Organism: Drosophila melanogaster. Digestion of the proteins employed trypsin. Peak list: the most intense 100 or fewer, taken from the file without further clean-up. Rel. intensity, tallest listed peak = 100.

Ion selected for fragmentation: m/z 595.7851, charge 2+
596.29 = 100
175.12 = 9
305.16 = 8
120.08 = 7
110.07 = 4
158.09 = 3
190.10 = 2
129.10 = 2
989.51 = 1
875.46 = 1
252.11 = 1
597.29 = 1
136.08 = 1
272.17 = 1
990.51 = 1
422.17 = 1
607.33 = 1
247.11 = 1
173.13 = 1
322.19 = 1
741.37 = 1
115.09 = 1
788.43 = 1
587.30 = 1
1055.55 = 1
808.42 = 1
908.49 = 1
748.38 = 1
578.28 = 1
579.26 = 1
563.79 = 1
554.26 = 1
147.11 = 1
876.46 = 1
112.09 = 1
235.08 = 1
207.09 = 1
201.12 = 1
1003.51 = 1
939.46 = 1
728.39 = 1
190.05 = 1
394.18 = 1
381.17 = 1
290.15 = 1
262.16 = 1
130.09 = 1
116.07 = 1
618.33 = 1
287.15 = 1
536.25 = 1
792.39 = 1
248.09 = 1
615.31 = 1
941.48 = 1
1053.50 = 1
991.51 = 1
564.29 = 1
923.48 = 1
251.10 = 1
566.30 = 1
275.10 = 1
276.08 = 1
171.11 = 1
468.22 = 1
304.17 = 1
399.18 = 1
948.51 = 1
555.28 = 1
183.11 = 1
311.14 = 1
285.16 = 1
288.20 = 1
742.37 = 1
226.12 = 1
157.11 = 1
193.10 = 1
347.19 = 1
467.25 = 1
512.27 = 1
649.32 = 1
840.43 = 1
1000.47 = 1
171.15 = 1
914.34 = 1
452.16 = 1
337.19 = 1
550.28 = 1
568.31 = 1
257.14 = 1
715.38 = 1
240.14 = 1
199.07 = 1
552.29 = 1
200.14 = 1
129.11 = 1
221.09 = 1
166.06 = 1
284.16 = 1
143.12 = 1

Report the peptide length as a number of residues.
Length: 9 residues.

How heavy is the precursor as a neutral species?
Mass (neutral) 1189.556 Da, computed as (m/z − 1.00728) × 2.

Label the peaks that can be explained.
175.12	y(1)
290.15	y(2)
792.39	y(6)
939.46	y(7)
1053.50	y(8)
252.11	b(2)
399.18	b(3)
512.27	b(4)
157.11	y(1)-H2O
158.09	y(1)-NH3
275.10	y(4)-NH3²⁺
615.31	y(5)-CH4SO
728.39	y(6)-CH4SO
875.46	y(7)-CH4SO
989.51	y(8)-CH4SO
235.08	b(2)-NH3
381.17	b(3)-H2O
607.33	b(5)-H2O
304.17	b(5)-H2O²⁺
563.79	precursor-CH4SO²⁺
110.07	imm H
112.09	imm R-NH3
120.08	imm F
129.11	imm R
564.29	precursor-CH4SO²⁺+i
876.46	y(7)-CH4SO+i
990.51	y(8)-CH4SO+i
991.51	y(8)-CH4SO+2i

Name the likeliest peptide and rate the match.
HNFLLM(+15.99)EDR 0.99

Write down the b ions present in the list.
b2, b3 and b4.